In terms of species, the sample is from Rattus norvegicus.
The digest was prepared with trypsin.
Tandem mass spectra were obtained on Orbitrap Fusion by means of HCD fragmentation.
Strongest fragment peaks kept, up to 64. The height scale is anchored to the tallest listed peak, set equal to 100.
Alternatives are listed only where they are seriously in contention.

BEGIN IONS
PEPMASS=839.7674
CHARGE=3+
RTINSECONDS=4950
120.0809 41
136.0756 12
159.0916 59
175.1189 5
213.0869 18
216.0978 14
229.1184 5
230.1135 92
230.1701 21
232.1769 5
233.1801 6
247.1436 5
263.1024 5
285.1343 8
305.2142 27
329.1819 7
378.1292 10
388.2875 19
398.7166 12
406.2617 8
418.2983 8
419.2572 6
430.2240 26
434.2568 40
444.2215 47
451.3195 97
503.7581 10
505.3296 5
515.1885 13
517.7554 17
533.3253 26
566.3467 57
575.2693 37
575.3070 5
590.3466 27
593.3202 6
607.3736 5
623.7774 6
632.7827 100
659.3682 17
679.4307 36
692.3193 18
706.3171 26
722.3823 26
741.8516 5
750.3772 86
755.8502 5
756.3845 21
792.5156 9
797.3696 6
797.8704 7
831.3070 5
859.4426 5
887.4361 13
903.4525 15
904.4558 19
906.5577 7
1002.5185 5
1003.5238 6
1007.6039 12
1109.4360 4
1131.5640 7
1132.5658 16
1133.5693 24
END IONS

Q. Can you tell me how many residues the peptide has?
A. 16 residues.

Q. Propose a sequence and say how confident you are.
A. [+304.2071]-EVGC[+57.0215]HFDDFVTNLIDK[+304.2071]
Match probability: 0.99
Runners-up: n/a

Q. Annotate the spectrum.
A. [(120.0809, "imm. F"), (216.0978, "int(TN)"), (229.1184, "int(ID)"), (247.1436, "int(FV)"), (263.1024, "int(FD)"), (285.1343, "int(HF)"), (305.2142, "whole tag"), (329.1819, "int(TNL)"), (378.1292, "int(FDD)"), (406.2617, "a1"), (434.2568, "b1"), (444.2215, "b5^2"), (451.3195, "y1"), (505.3296, "a2"), (515.1885, "int(HFDD)"), (517.7554, "b6^2"), (533.3253, "b2"), (566.3467, "y2"), (575.2693, "b7^2"), (590.3466, "b3"), (623.7774, "b8-18^2"), (632.7827, "b8^2"), (679.4307, "y3"), (706.3171, "b9^2"), (722.3823, "a4"), (750.3772, "b4"), (755.8502, "b10^2"), (792.5156, "y4"), (797.3696, "b11-18^2"), (797.8704, "b11-18^2 13C"), (859.4426, "a5"), (887.4361, "b5"), (906.5577, "y5"), (1007.6039, "y6")]

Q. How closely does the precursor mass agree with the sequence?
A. Compared with the calculated m/z (839.7695), the error amounts to -2.5 ppm.

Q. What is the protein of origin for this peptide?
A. Sterol O-acyltransferase 1 (Soat1, O70536), residues 63 to 78.